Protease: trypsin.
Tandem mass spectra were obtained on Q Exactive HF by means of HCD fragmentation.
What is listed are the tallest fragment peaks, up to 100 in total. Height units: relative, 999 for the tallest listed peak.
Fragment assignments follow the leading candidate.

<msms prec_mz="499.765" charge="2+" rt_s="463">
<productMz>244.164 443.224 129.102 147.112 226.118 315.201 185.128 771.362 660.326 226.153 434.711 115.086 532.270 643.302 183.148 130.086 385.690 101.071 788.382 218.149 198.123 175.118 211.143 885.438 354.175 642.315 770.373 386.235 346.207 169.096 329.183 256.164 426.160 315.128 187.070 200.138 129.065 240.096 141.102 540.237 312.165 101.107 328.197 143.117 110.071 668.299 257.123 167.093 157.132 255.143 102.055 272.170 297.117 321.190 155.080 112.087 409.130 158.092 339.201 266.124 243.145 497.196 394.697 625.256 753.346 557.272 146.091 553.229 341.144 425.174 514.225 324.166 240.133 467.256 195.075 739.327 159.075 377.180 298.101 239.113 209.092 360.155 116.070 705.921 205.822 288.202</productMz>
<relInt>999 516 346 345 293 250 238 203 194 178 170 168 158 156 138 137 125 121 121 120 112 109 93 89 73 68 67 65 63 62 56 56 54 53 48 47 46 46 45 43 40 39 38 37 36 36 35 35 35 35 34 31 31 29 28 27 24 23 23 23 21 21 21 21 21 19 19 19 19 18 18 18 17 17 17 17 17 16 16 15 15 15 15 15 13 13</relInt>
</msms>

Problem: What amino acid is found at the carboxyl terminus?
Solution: K = lysine.

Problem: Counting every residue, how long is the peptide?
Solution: Length: 9 residues.

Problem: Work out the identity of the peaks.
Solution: y1 +K (147.112), y2 +A (218.149), y3 +Q (346.207), y5 +GE (532.270), y6 +Q (660.326), y7 +Q (788.382), y7++ (394.697), y8 +P (885.438), y8++ (443.224), b2 +LP (211.143), b3 +Q (339.201), b4 +Q (467.256), y1-H2O (129.102), y1-NH3 (130.086), y2-H2O (200.138), y3-H2O (328.197), y3-NH3 (329.183), y6-H2O (642.315), y6-NH3 (643.302), y7-H2O (770.373), y7-NH3 (771.362), y7-H2O++ (385.690), y8-NH3++ (434.711), b3-H2O (321.190), a2 (183.148), int(QGE-H2O) (297.117), int(QGE) (315.128), int(PQQ) (354.175), int(PQQGE) (540.237), int(PQQGEQ) (668.299), imm. Q (101.071), imm. K (101.107), imm. E (102.055)

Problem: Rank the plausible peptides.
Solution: LPQQGEQAK
Confidence in the match: 99%